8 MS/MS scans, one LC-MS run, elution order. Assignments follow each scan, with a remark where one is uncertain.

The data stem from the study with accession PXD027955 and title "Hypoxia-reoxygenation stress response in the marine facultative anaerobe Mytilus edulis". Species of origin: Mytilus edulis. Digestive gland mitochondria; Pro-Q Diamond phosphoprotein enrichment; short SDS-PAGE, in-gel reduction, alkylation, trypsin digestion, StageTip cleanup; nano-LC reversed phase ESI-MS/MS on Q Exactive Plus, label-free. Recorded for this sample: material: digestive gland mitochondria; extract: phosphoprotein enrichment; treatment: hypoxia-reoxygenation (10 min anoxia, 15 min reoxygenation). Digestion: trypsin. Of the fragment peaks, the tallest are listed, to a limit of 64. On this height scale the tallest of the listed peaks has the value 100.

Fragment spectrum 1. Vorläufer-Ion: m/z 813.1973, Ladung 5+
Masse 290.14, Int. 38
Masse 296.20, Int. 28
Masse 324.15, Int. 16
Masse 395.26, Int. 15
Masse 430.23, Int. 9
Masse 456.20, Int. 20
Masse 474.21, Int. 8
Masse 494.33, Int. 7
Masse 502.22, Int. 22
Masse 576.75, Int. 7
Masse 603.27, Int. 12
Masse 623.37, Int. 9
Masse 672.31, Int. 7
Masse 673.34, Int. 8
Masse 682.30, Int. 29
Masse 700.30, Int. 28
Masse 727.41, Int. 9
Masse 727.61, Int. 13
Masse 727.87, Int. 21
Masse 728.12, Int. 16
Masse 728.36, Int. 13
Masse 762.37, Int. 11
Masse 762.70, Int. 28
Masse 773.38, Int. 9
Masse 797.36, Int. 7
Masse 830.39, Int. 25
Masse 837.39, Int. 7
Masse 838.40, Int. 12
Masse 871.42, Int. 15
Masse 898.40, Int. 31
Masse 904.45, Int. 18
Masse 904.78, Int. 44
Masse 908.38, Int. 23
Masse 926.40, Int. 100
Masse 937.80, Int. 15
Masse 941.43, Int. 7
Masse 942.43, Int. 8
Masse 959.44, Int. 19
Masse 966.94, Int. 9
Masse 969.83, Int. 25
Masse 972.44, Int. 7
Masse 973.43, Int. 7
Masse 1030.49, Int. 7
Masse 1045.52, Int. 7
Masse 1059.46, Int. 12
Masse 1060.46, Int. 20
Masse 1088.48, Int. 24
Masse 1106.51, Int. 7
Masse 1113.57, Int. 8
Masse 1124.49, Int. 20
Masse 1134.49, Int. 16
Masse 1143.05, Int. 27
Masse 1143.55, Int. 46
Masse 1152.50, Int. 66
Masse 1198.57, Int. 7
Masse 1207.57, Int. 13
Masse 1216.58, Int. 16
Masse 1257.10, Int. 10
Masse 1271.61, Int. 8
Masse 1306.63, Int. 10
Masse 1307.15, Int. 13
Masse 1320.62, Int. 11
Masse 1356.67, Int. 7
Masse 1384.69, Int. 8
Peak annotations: no ion series assigned
Best candidate: unassigned

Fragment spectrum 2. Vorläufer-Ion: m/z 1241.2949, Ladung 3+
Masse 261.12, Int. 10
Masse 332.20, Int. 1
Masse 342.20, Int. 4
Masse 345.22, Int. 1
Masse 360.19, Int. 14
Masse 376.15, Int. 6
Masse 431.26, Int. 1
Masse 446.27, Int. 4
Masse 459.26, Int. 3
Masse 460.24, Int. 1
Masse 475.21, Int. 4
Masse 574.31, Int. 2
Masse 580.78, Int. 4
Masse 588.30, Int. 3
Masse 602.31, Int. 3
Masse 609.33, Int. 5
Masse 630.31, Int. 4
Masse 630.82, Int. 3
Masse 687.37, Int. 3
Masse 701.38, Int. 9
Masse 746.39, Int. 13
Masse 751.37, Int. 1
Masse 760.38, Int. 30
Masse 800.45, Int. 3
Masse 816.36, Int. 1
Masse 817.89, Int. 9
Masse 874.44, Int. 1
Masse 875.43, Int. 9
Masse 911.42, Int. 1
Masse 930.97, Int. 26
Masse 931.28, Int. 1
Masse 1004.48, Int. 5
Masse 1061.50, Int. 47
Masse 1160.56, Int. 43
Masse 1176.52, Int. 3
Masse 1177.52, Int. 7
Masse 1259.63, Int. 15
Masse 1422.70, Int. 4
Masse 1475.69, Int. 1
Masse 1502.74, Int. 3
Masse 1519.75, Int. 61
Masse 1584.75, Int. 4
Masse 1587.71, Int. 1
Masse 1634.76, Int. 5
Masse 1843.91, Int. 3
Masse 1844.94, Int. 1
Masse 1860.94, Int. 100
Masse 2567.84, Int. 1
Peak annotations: no ion series assigned
Best candidate: unassigned

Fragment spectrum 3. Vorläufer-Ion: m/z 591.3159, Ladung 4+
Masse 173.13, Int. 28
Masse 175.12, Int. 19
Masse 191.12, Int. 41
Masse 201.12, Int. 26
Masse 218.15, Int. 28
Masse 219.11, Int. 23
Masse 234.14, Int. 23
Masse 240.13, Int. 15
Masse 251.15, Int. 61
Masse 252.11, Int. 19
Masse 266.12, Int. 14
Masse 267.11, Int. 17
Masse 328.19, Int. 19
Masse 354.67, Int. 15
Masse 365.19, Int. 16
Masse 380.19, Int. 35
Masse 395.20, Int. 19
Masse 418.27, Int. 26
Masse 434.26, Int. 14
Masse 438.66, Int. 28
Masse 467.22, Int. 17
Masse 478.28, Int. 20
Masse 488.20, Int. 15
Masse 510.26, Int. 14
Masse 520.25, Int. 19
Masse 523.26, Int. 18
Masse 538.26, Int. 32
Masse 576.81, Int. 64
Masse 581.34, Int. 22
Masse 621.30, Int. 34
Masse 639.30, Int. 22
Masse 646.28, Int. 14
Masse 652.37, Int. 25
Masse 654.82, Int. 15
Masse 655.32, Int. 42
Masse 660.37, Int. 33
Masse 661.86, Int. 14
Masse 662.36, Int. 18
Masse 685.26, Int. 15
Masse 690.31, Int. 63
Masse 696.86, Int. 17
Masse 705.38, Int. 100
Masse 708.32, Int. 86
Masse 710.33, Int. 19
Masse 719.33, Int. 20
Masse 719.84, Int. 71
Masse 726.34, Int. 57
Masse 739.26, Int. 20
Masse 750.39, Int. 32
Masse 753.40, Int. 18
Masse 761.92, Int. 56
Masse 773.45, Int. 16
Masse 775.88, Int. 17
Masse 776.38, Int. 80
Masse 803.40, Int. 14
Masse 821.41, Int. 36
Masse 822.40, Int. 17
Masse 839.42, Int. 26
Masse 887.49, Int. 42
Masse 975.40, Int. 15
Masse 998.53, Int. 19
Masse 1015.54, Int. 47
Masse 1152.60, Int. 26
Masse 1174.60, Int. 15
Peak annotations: no ion series assigned
Best candidate: no reliable match

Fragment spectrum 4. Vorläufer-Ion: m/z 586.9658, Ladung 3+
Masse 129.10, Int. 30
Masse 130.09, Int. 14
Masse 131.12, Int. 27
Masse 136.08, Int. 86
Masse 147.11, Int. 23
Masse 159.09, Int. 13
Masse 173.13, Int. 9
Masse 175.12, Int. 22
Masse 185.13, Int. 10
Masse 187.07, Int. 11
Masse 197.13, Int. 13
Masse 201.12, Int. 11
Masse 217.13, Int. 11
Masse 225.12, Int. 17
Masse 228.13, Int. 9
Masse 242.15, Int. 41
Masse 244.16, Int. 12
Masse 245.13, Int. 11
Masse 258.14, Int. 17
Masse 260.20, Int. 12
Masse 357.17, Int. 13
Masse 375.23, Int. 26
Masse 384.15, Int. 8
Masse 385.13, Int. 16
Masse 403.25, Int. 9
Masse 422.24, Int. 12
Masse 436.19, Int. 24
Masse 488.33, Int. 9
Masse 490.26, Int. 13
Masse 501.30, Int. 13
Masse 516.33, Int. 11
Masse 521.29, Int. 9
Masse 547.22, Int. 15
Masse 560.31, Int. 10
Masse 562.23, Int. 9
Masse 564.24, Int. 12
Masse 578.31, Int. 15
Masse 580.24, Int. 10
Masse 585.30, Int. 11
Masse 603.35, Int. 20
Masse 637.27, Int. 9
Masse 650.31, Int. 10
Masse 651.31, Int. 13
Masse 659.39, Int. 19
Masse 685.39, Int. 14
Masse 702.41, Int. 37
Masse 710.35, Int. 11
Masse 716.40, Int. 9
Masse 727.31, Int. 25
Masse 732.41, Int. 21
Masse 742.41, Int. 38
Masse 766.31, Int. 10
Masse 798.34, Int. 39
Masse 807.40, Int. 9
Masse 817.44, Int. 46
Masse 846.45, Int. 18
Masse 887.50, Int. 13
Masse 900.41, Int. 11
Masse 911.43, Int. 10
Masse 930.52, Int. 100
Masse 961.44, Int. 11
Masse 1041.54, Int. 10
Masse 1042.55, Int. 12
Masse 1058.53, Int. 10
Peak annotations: no ion series assigned
Best candidate: unassigned

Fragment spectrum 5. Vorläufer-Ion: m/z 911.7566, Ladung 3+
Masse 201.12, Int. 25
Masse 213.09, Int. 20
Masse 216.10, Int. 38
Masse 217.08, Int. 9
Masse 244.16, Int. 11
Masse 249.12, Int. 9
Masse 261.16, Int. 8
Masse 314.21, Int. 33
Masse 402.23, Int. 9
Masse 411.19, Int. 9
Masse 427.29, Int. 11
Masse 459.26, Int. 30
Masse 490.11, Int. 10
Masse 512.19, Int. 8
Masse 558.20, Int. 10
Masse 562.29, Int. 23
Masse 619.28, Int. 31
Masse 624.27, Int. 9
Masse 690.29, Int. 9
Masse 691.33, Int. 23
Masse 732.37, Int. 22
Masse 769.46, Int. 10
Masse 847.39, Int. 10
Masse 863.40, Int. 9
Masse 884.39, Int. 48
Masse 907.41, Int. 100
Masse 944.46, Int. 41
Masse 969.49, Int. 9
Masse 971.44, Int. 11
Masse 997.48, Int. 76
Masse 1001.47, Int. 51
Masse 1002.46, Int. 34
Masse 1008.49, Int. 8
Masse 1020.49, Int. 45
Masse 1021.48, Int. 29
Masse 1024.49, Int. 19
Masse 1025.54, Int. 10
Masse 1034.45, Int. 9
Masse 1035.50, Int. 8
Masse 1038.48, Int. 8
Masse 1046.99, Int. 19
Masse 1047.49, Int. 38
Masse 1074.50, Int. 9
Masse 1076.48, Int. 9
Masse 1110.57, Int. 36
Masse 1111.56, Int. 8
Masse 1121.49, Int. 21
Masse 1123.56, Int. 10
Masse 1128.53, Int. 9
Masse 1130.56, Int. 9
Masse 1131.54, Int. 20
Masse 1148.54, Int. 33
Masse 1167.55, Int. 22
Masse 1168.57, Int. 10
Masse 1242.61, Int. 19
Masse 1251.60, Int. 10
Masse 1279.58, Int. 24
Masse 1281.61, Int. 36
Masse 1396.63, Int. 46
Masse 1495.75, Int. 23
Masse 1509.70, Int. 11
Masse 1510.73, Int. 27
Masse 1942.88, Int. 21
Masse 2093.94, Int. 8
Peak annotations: no ion series assigned
Best candidate: not identified

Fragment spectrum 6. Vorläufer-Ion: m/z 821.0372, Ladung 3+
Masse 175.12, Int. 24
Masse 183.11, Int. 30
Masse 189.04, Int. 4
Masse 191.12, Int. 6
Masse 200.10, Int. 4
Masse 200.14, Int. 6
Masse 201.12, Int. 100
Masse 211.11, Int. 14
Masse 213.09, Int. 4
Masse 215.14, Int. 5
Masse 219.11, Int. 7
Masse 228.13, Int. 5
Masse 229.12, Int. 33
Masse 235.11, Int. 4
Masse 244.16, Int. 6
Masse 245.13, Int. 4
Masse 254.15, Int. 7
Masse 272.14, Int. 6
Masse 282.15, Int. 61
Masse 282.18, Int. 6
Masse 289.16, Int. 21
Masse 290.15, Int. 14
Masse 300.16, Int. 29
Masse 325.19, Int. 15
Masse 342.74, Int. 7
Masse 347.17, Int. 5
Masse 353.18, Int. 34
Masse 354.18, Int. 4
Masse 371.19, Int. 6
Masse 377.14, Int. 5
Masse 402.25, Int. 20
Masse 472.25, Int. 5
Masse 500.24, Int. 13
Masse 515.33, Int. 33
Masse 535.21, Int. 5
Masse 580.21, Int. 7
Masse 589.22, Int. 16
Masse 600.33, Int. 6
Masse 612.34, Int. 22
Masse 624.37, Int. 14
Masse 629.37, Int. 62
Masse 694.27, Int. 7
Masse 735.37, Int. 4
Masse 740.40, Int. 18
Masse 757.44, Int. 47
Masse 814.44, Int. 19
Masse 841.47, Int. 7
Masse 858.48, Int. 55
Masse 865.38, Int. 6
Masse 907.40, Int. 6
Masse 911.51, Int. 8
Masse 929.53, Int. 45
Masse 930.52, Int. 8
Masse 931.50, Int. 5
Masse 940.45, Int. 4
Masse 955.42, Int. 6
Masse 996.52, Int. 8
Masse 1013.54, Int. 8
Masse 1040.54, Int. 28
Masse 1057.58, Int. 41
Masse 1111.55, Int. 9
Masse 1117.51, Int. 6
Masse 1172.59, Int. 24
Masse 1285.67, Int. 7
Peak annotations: no ion series assigned
Best candidate: none found

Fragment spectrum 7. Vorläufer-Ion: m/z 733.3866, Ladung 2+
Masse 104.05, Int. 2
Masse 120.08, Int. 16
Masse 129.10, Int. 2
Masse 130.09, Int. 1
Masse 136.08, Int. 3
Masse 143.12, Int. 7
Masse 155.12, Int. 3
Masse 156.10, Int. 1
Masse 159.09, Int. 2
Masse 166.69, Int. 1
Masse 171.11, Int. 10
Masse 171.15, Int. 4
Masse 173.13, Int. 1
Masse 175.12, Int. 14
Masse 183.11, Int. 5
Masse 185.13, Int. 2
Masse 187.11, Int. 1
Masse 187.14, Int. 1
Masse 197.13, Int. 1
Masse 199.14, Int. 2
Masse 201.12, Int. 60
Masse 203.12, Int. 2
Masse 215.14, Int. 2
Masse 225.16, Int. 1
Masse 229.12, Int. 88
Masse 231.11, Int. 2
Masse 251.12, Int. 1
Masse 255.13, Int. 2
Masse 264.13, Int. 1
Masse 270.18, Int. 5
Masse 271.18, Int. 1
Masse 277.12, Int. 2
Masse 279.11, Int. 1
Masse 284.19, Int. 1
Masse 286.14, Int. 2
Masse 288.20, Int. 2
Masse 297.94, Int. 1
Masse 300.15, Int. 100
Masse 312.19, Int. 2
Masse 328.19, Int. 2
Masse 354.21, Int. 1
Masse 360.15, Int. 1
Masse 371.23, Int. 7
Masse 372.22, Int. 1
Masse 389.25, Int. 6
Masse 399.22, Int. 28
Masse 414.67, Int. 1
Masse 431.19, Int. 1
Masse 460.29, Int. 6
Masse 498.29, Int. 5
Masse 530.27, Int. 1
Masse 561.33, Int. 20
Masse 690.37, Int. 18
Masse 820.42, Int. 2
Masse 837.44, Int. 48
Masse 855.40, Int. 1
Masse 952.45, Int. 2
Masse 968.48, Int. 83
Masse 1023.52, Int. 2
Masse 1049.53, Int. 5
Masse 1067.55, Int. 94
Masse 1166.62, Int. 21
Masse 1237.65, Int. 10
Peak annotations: no ion series assigned
Best candidate: no confident match

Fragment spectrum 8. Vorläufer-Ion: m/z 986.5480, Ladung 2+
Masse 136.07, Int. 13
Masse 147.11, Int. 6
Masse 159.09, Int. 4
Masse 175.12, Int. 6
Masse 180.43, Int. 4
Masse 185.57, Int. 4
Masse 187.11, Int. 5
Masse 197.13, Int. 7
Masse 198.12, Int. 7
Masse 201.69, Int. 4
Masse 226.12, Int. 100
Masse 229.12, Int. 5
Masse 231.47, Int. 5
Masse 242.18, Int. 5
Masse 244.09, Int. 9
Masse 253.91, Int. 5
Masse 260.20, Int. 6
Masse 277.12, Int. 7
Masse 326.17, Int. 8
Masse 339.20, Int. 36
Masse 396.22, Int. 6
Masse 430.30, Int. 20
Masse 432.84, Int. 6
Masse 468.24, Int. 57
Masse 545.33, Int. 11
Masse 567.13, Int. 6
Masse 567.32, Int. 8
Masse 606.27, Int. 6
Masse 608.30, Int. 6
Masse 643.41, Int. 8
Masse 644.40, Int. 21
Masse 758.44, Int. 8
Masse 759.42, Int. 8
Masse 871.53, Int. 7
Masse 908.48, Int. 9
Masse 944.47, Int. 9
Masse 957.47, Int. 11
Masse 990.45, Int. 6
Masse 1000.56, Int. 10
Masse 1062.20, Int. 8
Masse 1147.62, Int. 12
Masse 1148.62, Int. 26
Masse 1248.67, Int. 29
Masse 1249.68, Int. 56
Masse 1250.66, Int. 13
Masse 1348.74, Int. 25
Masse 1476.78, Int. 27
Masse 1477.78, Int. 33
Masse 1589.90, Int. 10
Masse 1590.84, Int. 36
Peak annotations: no ion series assigned
Best candidate: no peptide assigned